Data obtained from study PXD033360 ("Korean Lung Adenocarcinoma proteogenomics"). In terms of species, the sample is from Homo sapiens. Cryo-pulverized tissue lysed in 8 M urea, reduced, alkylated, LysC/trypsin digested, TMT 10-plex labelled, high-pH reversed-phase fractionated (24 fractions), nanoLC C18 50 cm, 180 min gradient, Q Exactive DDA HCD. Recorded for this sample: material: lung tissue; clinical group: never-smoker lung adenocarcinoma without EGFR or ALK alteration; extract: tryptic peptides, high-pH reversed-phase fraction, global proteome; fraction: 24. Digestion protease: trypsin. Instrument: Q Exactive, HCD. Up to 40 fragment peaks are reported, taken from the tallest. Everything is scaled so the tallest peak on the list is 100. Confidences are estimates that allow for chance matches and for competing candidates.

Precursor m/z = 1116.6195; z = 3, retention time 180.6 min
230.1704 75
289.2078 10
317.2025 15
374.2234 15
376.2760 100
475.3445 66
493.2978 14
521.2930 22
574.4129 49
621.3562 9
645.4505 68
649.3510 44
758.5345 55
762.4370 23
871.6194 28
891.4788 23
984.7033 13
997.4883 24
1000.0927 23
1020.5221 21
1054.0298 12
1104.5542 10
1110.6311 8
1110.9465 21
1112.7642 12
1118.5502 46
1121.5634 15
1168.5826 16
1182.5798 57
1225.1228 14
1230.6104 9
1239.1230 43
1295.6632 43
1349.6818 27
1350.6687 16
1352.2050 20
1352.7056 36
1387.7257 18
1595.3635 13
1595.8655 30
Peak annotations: y1 +K(+229.16) 376.28; y2 +V 475.34; y3 +V 574.41; y4 +A 645.45; y5 +L 758.53; y6 +L 871.62; y7 +L 984.70; y8 +Q 1112.76; y16²⁺ 1000.09; b1 +(+229.16)-S 317.20; b2 +G 374.22; b3 +F 521.29; b4 +Q 649.35; b5 +I 762.44; b6 +E 891.48; b7 +E 1020.52; b8 +T 1121.56; b10 +ID 1349.68; b16²⁺ 997.49; b17²⁺ +L 1054.03; b18²⁺ +E 1118.55; b19²⁺ +Q 1182.58; b20²⁺ +L 1239.12; b21²⁺ +L 1295.66; b22²⁺ +L 1352.21; b23²⁺ +A 1387.73; b20-NH3²⁺ 1230.61; a1 289.21; a3 493.30; a4 621.36; parent-NH3³⁺ 1110.95; whole tag 230.17; b22²⁺ isotope 1352.71
Suggested sequence: (+229.16)-SGFQIEETIDRETSGNLEQLLLAVVK(+229.16)
Estimated probability: 0.99
Molecular formula: C142[13C]8H249N35[15N]2O48 | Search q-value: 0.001 | Organism: Homo sapiens | Cleavage: one end was not made by the enzyme | Residues whose order the peaks leave open: I9-D10, R11-N16